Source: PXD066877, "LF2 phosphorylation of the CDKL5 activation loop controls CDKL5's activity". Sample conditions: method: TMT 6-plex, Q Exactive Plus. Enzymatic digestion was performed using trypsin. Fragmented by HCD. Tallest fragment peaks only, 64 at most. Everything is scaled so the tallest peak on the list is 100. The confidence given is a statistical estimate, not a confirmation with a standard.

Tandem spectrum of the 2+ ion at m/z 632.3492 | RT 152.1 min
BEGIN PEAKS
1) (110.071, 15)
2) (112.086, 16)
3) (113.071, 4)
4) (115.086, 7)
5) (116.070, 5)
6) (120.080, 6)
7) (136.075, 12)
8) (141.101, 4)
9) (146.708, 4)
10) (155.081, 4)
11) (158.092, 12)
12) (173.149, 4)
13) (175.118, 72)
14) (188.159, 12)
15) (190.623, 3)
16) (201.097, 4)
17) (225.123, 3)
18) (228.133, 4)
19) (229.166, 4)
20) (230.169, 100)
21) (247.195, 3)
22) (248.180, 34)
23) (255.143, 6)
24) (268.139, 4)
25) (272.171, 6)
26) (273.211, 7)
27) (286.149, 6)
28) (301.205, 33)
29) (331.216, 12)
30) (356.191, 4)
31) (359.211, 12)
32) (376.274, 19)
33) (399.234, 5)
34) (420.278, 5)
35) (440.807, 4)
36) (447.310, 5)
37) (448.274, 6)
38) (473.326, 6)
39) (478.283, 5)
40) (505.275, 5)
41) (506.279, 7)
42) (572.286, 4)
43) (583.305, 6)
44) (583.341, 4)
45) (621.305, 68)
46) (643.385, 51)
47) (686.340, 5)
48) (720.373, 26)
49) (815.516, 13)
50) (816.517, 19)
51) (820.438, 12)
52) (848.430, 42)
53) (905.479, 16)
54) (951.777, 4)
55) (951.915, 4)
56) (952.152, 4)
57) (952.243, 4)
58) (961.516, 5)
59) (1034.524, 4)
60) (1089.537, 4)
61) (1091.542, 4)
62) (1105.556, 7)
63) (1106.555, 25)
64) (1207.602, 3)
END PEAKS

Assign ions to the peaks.
  175.118 y1
  643.385 y5
  905.479 y7
  359.211 b1
  506.279 b2
  621.305 b3
  720.373 b4
  848.430 b5
  961.516 b6
  158.092 y1-NH3
  286.149 y2-NH3
  399.234 y3-NH3
  331.216 a1
  478.283 a2
  820.438 a5
  228.133 int VQ
  112.086 Imm-R-NH3
  120.080 Imm-F
  230.169 tag ion

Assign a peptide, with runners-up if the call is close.
(+229.16)-EFDVQIQR, near certain

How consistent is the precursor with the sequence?
m/z calculated: 632.3484. Resulting error: +1.3 ppm.

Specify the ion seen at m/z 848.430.
The peak at m/z 848.430 is assigned to b5, which represents the first 5 residues (EFDVQ), charge 1+.

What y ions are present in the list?
y1, y5 and y7.